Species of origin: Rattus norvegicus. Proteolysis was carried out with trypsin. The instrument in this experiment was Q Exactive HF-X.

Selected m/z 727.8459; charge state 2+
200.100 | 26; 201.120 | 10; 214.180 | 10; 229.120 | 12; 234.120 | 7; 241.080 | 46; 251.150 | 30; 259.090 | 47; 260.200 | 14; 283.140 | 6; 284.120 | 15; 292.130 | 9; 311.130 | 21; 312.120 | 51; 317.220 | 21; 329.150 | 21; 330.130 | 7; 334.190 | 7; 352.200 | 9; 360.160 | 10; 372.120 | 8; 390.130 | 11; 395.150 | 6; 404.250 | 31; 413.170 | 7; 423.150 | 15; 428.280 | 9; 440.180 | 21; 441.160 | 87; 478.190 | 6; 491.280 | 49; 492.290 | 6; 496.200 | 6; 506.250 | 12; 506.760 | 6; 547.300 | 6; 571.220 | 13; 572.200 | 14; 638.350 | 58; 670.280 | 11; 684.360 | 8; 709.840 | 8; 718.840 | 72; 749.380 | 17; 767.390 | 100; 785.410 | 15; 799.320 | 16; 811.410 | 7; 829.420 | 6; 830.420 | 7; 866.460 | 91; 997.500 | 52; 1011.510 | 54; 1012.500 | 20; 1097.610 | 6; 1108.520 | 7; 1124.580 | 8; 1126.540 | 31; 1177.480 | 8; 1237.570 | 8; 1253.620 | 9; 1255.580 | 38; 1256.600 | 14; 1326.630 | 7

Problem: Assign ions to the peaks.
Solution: {"y(2) +LK": 260.200, "y(3) +G": 317.220, "y(4) +S": 404.250, "y(5) +S": 491.280, "y(6) +F": 638.350, "y(7) +E": 767.390, "y(8) +V": 866.460, "y(9) +M": 997.500, "y(10) +E": 1126.540, "y(11) +E": 1255.580, "y(12) +A": 1326.630, "b(2) +QA": 200.100, "b(3) +E": 329.150, "y(7)-H2O": 749.380, "y(10)-H2O": 1108.520, "y(11)-H2O": 1237.570, "b(3)-H2O": 311.130, "b(3)-NH3": 312.120, "b(4)-H2O": 440.180, "b(4)-NH3": 441.160, "b(5)-H2O": 571.220, "b(5)-NH3": 572.200, "b(6)-H2O": 670.280, "b(7)-H2O": 799.320, "b(11)-H2O": 1177.480, "parent-H2O^2+": 718.840, "int VE": 229.120, "int EE-H2O": 241.080, "int EE": 259.090, "int AEE": 330.130, "int EMV": 360.160, "int EEM-H2O": 372.120, "int EEM": 390.130}

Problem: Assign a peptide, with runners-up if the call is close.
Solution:
#1 QAEEMVEFSSGLK (99%)